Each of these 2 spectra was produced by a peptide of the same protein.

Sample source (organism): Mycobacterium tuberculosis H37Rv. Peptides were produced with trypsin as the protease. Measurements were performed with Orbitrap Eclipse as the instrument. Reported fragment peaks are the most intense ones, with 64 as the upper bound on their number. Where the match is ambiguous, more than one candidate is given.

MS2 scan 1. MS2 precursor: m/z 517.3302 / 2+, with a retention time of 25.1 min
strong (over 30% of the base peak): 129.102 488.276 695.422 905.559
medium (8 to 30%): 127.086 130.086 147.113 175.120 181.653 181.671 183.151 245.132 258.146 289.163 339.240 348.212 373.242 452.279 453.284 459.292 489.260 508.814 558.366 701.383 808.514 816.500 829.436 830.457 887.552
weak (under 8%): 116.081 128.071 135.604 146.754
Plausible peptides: {"KPIHVVAAAK": "99%"}
Peaks accounted for: {"y9+": 905.559, "y7+": 695.422, "y1-H2O+": 129.102, "y1+": 147.113, "y9++": 453.284, "y8+": 808.514, "y5+": 459.292, "y1-NH3+": 130.086, "y6+": 558.366, "p-NH3++": 508.814, "y7++": 348.212, "b9+": 887.552, "b7++": 373.242, "b8+": 816.500, "b3+": 339.240}

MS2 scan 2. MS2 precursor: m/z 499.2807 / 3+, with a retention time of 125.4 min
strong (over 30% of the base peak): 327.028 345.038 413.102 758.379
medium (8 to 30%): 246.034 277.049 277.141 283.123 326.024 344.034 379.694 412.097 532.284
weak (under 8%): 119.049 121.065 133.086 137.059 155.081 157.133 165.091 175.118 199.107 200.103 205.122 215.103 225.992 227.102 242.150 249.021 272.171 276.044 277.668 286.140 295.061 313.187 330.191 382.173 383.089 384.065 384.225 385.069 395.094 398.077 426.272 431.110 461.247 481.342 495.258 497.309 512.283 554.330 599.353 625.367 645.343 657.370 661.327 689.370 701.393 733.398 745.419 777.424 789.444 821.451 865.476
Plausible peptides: {"GAALIQAIPEATQGR": "99%"}
Peaks accounted for: {"y7+": 758.379, "y7++": 379.694, "y5+": 532.284, "y6+": 661.327, "b4+": 313.187, "b3+": 200.103, "b5+": 426.272, "y4+": 461.247, "b7+": 625.367, "y1+": 175.118, "b6+": 554.330}

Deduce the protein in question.
Protein RecA (recA, P9WHJ3).

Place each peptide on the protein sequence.
KPIHVVAAAK (278-287), GAALIQAIPEATQGR (561-575).

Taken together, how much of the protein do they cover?
The peptides cover 25 of the 790 residues, i.e. 3%.